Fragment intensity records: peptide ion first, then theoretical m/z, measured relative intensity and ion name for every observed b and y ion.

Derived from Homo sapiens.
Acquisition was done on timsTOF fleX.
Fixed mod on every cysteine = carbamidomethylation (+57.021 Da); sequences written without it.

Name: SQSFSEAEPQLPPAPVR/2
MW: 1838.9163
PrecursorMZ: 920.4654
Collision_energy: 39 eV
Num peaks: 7
636.383 935 y6
866.353 870 b8
974.578 999 y9
1091.464 516 b10
1103.621 500 y10
1174.658 564 y11
1204.548 854 b11

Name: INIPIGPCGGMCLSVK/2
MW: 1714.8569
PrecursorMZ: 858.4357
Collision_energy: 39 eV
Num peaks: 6
794.390 749 y7
851.411 441 y8
1011.442 543 y9
1108.495 514 y10
1110.543 999 b11
1165.516 588 y11

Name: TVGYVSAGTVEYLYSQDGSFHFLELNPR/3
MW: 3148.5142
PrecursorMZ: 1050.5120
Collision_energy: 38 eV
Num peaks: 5
905.431 276 y15^2
935.483 666 b10
961.973 494 y16^2
1043.505 459 y17^2
1316.675 999 y11

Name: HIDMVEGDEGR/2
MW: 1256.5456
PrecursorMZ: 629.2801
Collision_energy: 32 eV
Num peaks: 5
892.383 70 y8
897.377 289 b8
1007.410 999 y9
1026.420 84 b9
1120.494 380 y10

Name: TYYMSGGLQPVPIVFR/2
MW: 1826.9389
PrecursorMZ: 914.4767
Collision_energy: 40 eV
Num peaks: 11
703.276 73 b6
827.514 187 y7
873.381 170 b8
955.572 759 y8
1001.440 999 b9
1068.656 125 y9
1098.492 114 b10
1125.678 201 y10
1182.699 267 y11
1197.561 97 b11
1269.731 191 y12

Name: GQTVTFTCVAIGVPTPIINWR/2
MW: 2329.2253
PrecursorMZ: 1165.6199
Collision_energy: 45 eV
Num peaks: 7
798.462 219 y6
899.510 372 y7
994.466 510 b9
996.562 999 y8
1065.503 270 b10
1095.631 204 y9
1152.652 569 y10

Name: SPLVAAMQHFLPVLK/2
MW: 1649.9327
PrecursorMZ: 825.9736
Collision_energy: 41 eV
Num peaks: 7
853.529 258 y7
935.477 930 b9
981.588 568 y8
1082.545 207 b10
1112.629 465 y9
1183.666 999 y10
1195.629 551 b11

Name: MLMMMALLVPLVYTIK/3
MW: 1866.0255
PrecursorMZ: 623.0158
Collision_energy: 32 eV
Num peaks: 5
822.374 999 b7
833.513 639 y7
932.582 559 y8
935.458 839 b8
1045.666 260 y9

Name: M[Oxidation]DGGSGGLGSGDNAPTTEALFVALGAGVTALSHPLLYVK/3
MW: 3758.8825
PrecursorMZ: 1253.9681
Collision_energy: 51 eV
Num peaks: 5
835.325 475 b10
905.035 770 y18^2
956.556 540 y8
1069.641 950 y9
1525.874 999 y15

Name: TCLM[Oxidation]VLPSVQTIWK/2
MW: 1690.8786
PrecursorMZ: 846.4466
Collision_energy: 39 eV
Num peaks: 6
547.324 190 y4
831.410 124 b7
861.483 95 y7
918.442 590 b8
958.536 999 y8
1071.620 333 y9

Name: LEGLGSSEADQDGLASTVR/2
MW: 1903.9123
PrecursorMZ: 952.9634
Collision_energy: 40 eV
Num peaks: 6
818.437 329 y8
946.495 624 y9
959.432 454 b10
1061.522 999 y10
1087.490 454 b11
1132.559 454 y11